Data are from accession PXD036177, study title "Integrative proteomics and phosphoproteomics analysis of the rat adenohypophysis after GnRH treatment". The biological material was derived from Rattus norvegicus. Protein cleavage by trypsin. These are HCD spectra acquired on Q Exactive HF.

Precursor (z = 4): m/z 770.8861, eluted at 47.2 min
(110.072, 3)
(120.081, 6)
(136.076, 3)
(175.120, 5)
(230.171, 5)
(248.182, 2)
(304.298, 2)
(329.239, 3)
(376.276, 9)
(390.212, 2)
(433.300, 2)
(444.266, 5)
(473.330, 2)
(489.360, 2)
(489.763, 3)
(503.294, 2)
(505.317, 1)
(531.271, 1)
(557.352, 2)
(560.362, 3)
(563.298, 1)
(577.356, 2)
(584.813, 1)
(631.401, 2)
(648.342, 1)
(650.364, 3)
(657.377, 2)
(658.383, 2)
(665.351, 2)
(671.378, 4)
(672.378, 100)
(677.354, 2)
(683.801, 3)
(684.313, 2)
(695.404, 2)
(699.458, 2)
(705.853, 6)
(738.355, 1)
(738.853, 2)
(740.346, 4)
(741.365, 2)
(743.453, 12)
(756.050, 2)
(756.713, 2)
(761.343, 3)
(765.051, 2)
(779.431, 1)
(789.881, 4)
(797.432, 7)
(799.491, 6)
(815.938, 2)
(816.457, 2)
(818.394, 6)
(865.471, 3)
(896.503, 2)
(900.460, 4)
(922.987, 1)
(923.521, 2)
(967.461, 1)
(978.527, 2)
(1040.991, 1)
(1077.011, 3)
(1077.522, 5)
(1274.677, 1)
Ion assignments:
175.120	y(1) +R
390.212	y(3) +SQ
503.294	y(4) +I
650.364	y(5) +F
797.432	y(6) +F
896.503	y(7) +V
761.343	b(4)
683.801	b(10) 2+
740.346	b(11) 2+ +L
789.881	b(12) 2+ +V
818.394	b(13) 2+ +G
779.431	y(6)-H2O
584.813	y(10)-NH3 2+
110.072	imm(H)
120.081	imm(F)
136.076	imm(Y)
230.171	tag ion
Putative IDs:
1. (+229.16)-QC(+57.02)QDPAGHQDLVGPYSTTVFFISQR	90%
Mods: a TMT 6/10/11-plex tag on the N-terminus and carbamidomethylation on C2
Theoretical neutral mass: 3079.5025 Da
Precursor error: +4.2 ppm
Share of listed intensity explained: 22%
Cleavages seen: 11 of 24
Protein: Fibronectin type III domain containing 3a (Fndc3a, A0A8I6AXU9)
Position in protein: 1143-1167
Organism: Rattus norvegicus
Measured neutral mass: 3079.515 Da